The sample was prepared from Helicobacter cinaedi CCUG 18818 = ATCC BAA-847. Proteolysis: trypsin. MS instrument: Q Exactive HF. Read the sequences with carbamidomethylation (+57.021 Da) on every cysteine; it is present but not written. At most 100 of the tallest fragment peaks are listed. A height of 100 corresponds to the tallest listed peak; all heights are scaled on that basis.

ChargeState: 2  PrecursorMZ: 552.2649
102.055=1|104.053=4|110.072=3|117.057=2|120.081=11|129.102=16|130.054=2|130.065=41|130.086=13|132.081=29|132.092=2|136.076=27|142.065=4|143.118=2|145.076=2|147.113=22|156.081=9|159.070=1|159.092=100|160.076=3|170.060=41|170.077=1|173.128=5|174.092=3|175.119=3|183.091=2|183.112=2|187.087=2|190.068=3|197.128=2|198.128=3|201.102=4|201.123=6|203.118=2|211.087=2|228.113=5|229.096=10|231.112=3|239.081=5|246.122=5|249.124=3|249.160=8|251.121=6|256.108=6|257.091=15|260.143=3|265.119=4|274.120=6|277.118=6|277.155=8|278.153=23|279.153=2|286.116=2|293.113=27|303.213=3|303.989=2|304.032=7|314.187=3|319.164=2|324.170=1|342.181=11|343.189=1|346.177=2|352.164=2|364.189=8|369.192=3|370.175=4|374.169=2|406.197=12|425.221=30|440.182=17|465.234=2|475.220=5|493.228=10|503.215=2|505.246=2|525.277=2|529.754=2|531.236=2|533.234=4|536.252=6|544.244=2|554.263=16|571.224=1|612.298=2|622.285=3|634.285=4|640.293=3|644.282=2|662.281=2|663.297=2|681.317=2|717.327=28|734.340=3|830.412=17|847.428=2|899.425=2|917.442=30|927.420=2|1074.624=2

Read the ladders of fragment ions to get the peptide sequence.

At charge 2+, a precursor m/z of 552.2649 gives a neutral mass of 1102.515 Da.

y ladder, starting at 19.018 for water plus a proton, read from the C-terminus:
y1 147.113: +128.095 = K
y2 278.153: +131.040 = M
y3 425.221: +147.068 = F
y4 554.263: +129.042 = E
y5 717.327: +163.064 = Y
y6 830.412: +113.085 = L/I
y7 917.442: +87.030 = S
From the last y ion up to MH+: 186.08 = W

WSLYEFMK, calculated mass 1102.516 Da, is the peptide that was matched. Caveat: nothing in these steps tells L from I.

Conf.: 99%
Assignments:
- immonium E, 102.055
- immonium M, 104.053
- immonium F, 120.081
- y1-H2O, 129.102
- y1-NH3, 130.086
- immonium Y, 136.076
- y1, 147.113
- immonium W, 159.092
- int SL-CO, 173.128
- int SL-H2O, 183.112
- int SL, 201.123
- a2, 246.122
- int EF-CO, 249.124
- int LY-CO, 249.160
- b2-H2O, 256.108
- y2-H2O, 260.143
- int YE-CO, 265.119
- b2, 274.120
- int EF, 277.118
- int LY, 277.155
- y2, 278.153
- int YE, 293.113
- int SLY-H2O, 346.177
- int SLY, 364.189
- b3-H2O, 369.192
- int LYE, 406.197
- y3, 425.221
- int YEF, 440.182
- int SLYE, 493.228
- y4-H2O, 536.252
- y4, 554.263
- int YEFM, 571.224
- y5, 717.327
- y6, 830.412
- y7-H2O, 899.425
- y7, 917.442